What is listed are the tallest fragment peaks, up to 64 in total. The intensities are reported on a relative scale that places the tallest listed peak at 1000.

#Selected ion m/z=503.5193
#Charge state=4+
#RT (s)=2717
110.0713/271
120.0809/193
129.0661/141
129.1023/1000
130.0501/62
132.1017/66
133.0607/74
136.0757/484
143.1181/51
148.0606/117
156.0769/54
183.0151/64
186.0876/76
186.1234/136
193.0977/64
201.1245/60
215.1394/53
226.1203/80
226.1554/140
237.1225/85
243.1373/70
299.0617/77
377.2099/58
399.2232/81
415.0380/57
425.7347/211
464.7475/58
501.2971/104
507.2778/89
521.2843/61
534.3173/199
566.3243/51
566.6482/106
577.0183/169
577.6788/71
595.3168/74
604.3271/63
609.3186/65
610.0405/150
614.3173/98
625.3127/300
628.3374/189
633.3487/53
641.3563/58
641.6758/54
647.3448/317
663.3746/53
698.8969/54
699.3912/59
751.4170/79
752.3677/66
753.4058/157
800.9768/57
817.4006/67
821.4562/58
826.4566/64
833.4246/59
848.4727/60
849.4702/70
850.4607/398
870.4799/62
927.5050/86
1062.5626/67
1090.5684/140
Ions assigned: 129.07 b2 | 136.08 imm. Y | 186.09 b3 | 377.21 y6++ | 425.73 y7++ | 566.65 y15+++ | 625.31 y5 | 628.34 y17+++ | 647.34 y18+++ | 753.41 y6 | 849.47 y15++ | 850.46 y7
Likeliest peptide: AGGQGTRLGVTYPKGMYRV
Assignment confidence: 0.90
Mods: none
Elemental formula: C88H143N27O25S
Monoisotopic mass: 2010.0469 Da
Precursor error: +0.6 ppm
Explained intensity: 32%
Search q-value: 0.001
Taxon: Homo sapiens
Residues whose order the peaks leave open: G5-Y12, G15-V19

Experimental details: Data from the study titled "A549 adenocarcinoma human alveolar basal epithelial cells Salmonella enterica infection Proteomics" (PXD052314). Organisms in this study: Escherichia coli and Homo sapiens. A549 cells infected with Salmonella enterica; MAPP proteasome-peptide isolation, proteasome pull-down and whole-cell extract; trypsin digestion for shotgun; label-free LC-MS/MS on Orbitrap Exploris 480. Sample conditions: strain: A549; material: cells. Keep in mind that nobody digested this sample with a protease before measuring it. Peptides were fragmented with HCD and the spectra were recorded on Orbitrap Exploris 480.